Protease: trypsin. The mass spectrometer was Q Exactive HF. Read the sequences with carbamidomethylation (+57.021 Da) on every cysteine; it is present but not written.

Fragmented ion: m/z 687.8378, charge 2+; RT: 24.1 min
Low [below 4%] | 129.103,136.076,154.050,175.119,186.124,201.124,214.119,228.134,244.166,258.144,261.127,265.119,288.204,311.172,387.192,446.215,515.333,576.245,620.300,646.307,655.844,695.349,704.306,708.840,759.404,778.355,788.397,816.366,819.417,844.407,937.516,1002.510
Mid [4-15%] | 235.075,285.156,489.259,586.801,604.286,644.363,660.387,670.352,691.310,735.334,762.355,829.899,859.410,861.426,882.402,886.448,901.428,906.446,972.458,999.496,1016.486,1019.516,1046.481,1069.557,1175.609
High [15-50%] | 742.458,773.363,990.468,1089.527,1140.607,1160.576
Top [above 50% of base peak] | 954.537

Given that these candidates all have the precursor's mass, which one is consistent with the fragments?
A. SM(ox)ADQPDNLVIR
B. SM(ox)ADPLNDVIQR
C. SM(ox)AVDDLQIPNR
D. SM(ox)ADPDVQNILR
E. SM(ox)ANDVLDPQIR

Answer: D
Compare the matched b and y ions: 6 for A, 6 for B, 4 for C, 8 for D and 5 for E.

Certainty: 0.99
Explained peaks: y1+ (175.12), y2+ (288.20), y4+ (515.33), y6+ (742.46), y8+ (954.54), y9+ (1069.56), y10+ (1140.61), b2+ (235.08), y8-NH3+ (937.52), precursor-CH4SO++ (655.84)